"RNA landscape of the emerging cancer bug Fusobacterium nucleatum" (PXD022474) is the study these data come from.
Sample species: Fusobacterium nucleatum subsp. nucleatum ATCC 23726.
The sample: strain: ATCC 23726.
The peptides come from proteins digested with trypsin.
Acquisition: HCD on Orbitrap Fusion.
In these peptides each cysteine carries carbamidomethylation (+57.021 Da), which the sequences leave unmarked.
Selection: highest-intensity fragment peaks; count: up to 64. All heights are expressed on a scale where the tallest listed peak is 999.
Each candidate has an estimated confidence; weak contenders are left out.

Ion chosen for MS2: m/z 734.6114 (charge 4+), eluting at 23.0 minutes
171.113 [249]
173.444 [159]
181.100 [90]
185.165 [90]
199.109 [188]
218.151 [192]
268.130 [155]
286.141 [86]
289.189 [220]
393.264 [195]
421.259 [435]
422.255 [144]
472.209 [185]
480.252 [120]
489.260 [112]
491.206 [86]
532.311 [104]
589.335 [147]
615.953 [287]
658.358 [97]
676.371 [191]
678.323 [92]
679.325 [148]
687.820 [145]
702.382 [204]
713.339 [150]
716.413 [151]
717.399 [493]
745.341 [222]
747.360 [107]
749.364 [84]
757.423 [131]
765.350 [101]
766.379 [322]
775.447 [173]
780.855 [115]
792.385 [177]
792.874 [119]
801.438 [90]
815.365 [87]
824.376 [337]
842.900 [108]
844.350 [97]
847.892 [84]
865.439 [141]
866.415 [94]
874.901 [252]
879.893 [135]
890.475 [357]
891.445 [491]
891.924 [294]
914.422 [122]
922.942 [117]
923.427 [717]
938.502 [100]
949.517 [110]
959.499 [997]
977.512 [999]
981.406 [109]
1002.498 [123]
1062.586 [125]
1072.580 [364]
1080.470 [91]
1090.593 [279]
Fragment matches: 977.512 (b10), 959.499 (b10-H2O), 923.427 (y18^2), 421.259 (b4), 1072.580 (b11-H2O), 890.475 (b9), 824.376 (y16^2), 766.379 (y8), 615.953 (y18^3), 1090.593 (b11), 874.901 (y17^2), 171.113 (int VA), 745.341 (y14^2), 289.189 (y3), 702.382 (y8-CH4SO), 393.264 (a4), 218.151 (y2), 676.371 (b7), 199.109 (int PT), 775.447 (b8), 268.130 (int PTS-H2O), 713.339 (y14-CH4SO^2), 589.335 (b6), 687.820 (y13^2), 865.439 (y9), 757.423 (b8-H2O), 1002.498 (y10), 914.422 (y18-H2O^2), 480.252 (b10-H2O^2), 780.855 (y15^2), 489.260 (b10^2), 949.517 (a10), 842.900 (y17-CH4SO^2), 532.311 (y6), 658.358 (b7-H2O), 185.165 (a2), 815.365 (y16-H2O^2), 286.141 (int PTS), 749.364 (y8-NH3)
Peptide call: VLAHPASVDSIPTSAN[Deamidated]QEDHVSM[Oxidation]GSVAAK
Reliability: good, 95%
Elemental formula: C123H199N35O46S
Calculated mass: 2934.4029 Da
Precursor error: +4.6 ppm
Share of listed intensity explained: 71%
Protein: Histidine ammonia-lyase 1 (hutH1, Q8RFC2)
Protein positions: 402-430
Taxon: Fusobacterium nucleatum
Precursor neutral mass: 2934.416 Da
Order not shown by the fragments: V1-H4, P5-A6, Q17-D19, S22-M23, G24-V26, A28-K29